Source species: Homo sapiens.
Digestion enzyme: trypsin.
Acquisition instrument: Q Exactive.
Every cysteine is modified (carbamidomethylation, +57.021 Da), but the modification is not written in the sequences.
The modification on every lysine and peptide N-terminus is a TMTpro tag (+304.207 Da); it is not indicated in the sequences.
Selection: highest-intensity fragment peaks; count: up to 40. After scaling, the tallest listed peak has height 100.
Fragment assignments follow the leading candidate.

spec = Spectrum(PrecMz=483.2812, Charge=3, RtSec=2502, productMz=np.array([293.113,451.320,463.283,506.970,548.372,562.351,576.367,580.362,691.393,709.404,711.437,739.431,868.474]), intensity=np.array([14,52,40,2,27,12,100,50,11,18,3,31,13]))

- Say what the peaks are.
  internal YE (293.113) | y1 (451.320) | b2 (463.283) | a3 (548.372) | y2-H2O (562.351) | b3 (576.367) | y2 (580.362) | y3-H2O (691.393) | y3 (709.404) | a4 (711.437) | b4 (739.431) | b5 (868.474)

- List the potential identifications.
  TGIYEEK
Certainty: 99%
Could also be: -

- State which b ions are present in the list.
  b2, b3, b4 and b5.

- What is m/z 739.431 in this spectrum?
  Ion b4 is the peak at m/z 739.431: the first 4 residues (TGIY), charge 1+.

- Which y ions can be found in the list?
  y1, y2 and y3.